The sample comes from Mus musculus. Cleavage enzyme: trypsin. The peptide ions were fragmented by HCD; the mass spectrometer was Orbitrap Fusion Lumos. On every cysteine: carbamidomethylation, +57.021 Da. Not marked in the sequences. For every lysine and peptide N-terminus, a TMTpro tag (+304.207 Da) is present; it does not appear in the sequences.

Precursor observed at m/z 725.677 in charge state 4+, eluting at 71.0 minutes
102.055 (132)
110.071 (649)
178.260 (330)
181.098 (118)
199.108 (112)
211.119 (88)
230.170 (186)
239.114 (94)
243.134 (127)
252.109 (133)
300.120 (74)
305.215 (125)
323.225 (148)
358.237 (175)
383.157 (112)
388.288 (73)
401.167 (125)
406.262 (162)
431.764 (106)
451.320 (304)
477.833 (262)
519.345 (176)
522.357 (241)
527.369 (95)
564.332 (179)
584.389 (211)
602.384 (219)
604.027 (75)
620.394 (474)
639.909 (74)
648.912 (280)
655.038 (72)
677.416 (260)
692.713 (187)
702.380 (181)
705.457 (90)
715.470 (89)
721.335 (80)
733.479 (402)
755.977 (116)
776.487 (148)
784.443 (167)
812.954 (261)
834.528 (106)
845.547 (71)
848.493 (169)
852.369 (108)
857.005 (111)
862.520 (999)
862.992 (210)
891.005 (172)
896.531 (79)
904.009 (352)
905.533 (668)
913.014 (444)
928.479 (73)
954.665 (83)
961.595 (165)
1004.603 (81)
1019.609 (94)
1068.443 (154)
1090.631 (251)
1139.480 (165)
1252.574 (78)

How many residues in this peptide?
Residue count: 18.

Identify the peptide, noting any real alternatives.
1. TITLEVEPSDTIENVKAK (prob. 99%)

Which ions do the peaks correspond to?
102.055: imm. E; 243.134: internal LE; 300.120: internal PSD; 305.215: intact tag; 401.167: internal PSDT; 406.262: b_1; 451.320: y_1; 477.833: y_3++; 519.345: b_2; 522.357: y_2; 527.369: y_4++; 584.389: y_5++; 602.384: b_3-H2O; 604.027: y_11+++; 620.394: b_3; 639.909: y_6-H2O++; 648.912: y_6++; 705.457: y_7++; 715.470: b_4-H2O; 733.479: b_4; 755.977: y_8++; 834.528: a_5; 848.493: y_10-NH3++; 857.005: y_10++; 862.520: b_5; 896.531: y_11-H2O++; 905.533: y_11++; 954.665: y_3; 961.595: b_6; 1090.631: b_7